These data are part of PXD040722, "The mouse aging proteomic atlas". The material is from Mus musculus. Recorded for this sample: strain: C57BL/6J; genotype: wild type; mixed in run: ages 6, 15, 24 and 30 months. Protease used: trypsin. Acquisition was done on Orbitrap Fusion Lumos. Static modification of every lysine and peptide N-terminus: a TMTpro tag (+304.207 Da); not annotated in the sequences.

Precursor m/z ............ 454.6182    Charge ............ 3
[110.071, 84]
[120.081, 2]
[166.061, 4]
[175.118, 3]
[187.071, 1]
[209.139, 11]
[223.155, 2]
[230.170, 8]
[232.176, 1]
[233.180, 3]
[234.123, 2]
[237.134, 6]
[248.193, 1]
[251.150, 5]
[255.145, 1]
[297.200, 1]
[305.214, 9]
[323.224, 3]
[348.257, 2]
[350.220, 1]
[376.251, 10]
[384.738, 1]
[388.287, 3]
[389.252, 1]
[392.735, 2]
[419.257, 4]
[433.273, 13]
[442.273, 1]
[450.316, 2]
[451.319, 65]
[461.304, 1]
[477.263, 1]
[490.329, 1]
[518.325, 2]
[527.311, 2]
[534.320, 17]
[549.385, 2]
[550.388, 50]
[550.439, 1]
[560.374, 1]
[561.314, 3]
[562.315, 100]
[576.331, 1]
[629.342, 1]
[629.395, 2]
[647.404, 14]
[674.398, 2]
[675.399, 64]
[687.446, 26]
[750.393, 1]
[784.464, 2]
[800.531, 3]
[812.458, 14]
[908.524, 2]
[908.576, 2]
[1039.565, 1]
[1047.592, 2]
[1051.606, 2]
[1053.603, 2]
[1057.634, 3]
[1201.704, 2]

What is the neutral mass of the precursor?
1360.833 Da, from (m/z − 1.00728) × 3.

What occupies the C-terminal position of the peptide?
Lysine [K].

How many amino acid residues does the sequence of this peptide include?
Residue count: 7.

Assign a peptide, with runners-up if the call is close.
AGEIHVK
Posterior probability: 99%

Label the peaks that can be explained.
{"imm. H": 110.071, "GE internal": 187.071, "HV-CO internal": 209.139, "IH-CO internal": 223.155, "HV internal": 237.134, "IH internal": 251.150, "cleaved tag": 305.214, "a1": 348.257, "IHV internal": 350.220, "b1": 376.251, "b2": 433.273, "y1": 451.319, "a3": 534.320, "y2": 550.388, "b3": 562.315, "a4": 647.404, "b4": 675.399, "y3": 687.446, "a5": 784.464, "y4": 800.531, "b5": 812.458}

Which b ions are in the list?
b1, b2, b3, b4 and b5.

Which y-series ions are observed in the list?
y1, y2, y3 and y4.

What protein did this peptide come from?
Zinc finger CCCH domain-containing protein 11A (Zc3h11a, Q6NZF1), residues 329 to 335.